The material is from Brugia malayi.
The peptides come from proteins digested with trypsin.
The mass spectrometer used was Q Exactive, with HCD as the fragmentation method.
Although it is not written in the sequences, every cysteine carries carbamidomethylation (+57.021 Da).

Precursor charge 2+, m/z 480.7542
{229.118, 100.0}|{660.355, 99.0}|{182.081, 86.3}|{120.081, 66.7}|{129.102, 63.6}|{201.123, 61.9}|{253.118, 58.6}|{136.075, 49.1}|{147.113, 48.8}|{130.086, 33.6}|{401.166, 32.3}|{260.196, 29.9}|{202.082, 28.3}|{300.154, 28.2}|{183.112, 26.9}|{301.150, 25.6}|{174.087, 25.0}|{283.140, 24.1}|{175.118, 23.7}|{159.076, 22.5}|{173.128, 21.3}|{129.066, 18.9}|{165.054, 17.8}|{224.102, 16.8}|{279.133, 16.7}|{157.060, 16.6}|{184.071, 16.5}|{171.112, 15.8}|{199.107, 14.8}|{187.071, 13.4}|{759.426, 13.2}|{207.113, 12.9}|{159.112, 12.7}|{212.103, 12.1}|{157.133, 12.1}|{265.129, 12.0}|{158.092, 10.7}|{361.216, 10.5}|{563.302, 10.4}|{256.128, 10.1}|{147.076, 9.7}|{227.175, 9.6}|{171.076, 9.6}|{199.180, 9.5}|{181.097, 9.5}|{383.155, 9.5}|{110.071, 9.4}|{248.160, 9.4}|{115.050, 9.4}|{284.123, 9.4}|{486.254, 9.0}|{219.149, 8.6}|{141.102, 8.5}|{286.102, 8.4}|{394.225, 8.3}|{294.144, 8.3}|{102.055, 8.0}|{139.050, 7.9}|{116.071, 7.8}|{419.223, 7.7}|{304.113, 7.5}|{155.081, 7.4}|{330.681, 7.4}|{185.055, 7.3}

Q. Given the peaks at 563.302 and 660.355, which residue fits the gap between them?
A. Observed 97.053, residue mass 97.053, matched to proline (P).

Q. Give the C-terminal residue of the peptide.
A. That is lysine (K).

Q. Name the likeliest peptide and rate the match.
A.
#1 NSVPTSDLK, 99%

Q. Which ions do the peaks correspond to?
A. y6+ = 660.355; y1-H2O+ = 129.102; y1+ = 147.113; y1-NH3+ = 130.086; internal PTSD = 401.166; y2+ = 260.196; b2+ = 202.082; b3+ = 301.150; a2+ = 174.087; b3-H2O+ = 283.140; b2-H2O+ = 184.071; y7+ = 759.426; y5+ = 563.302; b3-NH3+ = 284.123; internal TSD-H2O = 286.102; internal TSD = 304.113; y6++ = 330.681; b2-NH3+ = 185.055

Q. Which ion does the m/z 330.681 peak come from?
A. At m/z 330.681: y6++, corresponding to the last 6 residues (PTSDLK), charge 2+.

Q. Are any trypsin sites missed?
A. No missed cleavages.

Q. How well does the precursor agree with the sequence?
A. The calculated value is m/z 480.7535, and the resulting error is +1.5 ppm.